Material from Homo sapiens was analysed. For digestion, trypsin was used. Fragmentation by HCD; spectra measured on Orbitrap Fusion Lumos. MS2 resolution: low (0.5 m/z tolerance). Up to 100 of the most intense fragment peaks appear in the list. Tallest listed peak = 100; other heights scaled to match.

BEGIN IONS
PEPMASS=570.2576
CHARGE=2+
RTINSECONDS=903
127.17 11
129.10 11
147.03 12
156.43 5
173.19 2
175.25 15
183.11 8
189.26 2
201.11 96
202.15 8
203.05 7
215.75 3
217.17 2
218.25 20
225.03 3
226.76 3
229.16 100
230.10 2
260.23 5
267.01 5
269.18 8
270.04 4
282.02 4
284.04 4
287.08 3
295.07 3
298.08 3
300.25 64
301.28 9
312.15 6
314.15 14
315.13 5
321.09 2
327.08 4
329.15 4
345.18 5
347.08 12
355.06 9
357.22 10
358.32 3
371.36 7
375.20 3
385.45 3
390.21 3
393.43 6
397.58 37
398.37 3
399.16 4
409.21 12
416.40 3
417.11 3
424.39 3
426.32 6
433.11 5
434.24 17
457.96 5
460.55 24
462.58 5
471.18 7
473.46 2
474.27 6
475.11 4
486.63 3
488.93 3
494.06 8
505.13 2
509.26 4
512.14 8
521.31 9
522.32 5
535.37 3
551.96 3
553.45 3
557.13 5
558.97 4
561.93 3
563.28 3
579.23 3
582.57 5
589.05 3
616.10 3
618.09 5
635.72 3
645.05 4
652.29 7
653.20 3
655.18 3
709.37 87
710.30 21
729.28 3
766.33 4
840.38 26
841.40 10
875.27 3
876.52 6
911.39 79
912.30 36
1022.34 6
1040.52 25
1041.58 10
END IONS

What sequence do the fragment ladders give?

Converting the precursor at m/z 570.2576 (2+) to neutral mass gives 1138.501 Da.

y fragments, read from the C-terminus, starting with one water and one proton (19.018):
y1 147.03: +128.01 = K/Q
y2 218.25: +71.22 = A
y3 347.08: +128.83 = E
y4 434.24: +87.16 = S
y5 521.31: +87.07 = S
y6 652.29: +130.98 = M
y7 709.37: +57.08 = G
y8 840.38: +131.01 = M
y9 911.39: +71.01 = A
y10 1040.52: +129.13 = E
Final y -> MH+: 98.99 = V

b series, read from the N-terminus, beginning at a proton (1.007):
b2 229.16: +228.15 = maybe D + L/I, or E + V, or M + P, or N + N; order not shown
b3 300.25: +71.09 = A

Peptide matched to the spectrum: VEAMGMSSEAK, computed mass 1138.500 Da. The masses do not tell K from Q, so that choice is not read from the ladders.

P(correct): 0.99
Explained peaks: y1 (147.03), y2 (218.25), y3 (347.08), y4 (434.24), y5 (521.31), y6 (652.29), y7 (709.37), y7 2+ (355.06), y8 (840.38), y9 (911.39), y10 (1040.52), b2 (229.16), b3 (300.25), y1-H2O (129.10), a2 (201.11), y6 isotope (653.20), y7 isotope (710.30), y8 isotope (841.40), y9 isotope (912.30), y10 isotope (1041.58)